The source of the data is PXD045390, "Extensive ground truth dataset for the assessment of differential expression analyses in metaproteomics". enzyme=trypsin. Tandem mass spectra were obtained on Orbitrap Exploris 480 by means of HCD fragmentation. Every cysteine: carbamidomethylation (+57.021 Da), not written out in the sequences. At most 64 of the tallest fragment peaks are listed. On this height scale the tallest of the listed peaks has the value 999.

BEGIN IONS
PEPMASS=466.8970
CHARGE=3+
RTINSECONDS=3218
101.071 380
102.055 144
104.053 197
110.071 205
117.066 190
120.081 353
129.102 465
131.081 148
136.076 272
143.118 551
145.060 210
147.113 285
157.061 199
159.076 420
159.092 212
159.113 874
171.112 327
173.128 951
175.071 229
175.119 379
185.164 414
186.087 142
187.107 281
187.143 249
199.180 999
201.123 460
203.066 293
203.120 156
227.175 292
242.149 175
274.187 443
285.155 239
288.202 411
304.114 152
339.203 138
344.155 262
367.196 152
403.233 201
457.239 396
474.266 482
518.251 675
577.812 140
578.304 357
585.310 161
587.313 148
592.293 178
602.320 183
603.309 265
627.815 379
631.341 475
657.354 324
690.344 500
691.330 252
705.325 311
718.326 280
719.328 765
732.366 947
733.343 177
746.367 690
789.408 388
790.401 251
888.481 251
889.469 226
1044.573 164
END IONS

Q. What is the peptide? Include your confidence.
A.
  GSADRYFQAEVR | secure

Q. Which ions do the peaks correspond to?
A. 175.119 [y1] | 274.187 [y2] | 403.233 [y3] | 474.266 [y4] | 602.320 [y5] | 592.293 [y9(2+)] | 627.815 [y10(2+)] | 145.060 [b2] | 457.239 [y4-NH3] | 732.366 [y6-NH3] | 117.066 [a2] | 101.071 [imm(Q)] | 102.055 [imm(E)] | 120.081 [imm(F)] | 136.076 [imm(Y)]
Looks chimeric with: ILQGVVVGDKNEK (3+), giving 147.113 [y1] | 227.175 [b2] | 690.344 [y6] | 789.408 [y7] | 888.481 [y8] | 1044.573 [y10]